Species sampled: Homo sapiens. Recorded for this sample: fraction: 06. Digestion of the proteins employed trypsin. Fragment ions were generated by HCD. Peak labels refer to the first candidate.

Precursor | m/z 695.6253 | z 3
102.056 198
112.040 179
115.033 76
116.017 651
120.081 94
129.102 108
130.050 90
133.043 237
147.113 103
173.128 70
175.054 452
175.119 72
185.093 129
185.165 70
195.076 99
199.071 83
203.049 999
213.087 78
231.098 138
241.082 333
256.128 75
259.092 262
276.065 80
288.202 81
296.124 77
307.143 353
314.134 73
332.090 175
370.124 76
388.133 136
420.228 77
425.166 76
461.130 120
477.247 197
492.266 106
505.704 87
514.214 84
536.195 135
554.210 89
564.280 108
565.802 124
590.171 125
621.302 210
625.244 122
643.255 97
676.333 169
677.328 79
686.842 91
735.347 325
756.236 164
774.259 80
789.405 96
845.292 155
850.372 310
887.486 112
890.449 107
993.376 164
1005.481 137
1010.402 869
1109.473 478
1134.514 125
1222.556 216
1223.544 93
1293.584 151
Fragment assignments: y1 = 147.113, y2 = 307.143, y3 = 420.228, y4 = 477.247, y5 = 564.280, y6 = 621.302, y7 = 735.347, y8 = 850.372, y9 = 1010.402, y9++ = 505.704, y10 = 1109.473, y11 = 1222.556, y12 = 1293.584, b1 = 203.049, b2 = 332.090, b3 = 461.130, b4 = 590.171, y1-H2O = 129.102, y9-NH3 = 993.376, b6-H2O = 774.259, b7-H2O = 845.292, a1 = 175.054, int(ET-H2O) = 213.087, int(ET) = 231.098, int(EE-H2O) = 241.082, int(EE) = 259.092, int(C(+57.02)D) = 276.065, int(EEE-H2O) = 370.124, int(EEE) = 388.133, E immonium = 102.056, C(cam) immonium = 133.043
Suggested sequence: (+42.01)-C(+57.02)EEETTALVC(+57.02)DNGSGLC(+57.02)K (near certain, 99%)
Modifications: acetylation on the N-terminus, carbamidomethylation on C1, carbamidomethylation on C10 and carbamidomethylation on C17
Calculated mass: 2083.8497 Da
Error: +2.1 ppm
Matched intensity: 65%
Source protein: Actin, gamma-enteric smooth muscle (ACTG2, P63267)
Measured neutral mass: 2083.854 Da
Order not fixed by the main ion series: none